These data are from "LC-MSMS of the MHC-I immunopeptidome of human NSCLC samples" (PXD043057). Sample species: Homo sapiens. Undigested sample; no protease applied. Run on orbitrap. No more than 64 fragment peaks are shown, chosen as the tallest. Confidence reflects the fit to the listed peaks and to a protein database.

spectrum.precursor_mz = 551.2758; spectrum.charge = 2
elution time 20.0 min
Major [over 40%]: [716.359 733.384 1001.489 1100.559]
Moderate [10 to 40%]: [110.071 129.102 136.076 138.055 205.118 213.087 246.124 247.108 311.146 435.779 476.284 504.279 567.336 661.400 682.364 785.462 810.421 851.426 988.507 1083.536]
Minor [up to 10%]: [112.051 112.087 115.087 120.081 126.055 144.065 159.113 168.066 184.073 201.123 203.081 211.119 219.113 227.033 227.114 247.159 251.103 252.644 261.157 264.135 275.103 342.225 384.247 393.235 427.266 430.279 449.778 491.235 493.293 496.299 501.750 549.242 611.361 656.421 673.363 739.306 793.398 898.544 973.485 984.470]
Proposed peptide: QYQDAIRAH
Chance of being right: 99%
Competing matches: nothing close
Modified residues: none
Formula: C47H72N16O15
Monoisotopic mass: 1100.5363 Da
Mass error: +0.7 ppm
Intensity explained: 18%
Backbone bonds with an ion: 6 of 8
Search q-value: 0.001
Measured neutral mass: 1100.537 Da
Order not fixed by the main ion series: I6-R7, A8-H9
Fragment matches: 227.114 y2, 496.299 y4, 567.336 y5, 682.364 y6, 810.421 y7, 973.485 y8, 793.398 y7-NH3, 275.103 b2-NH3, 264.135 a2, 110.071 Imm-H, 112.087 Imm-R-NH3, 136.076 Imm-Y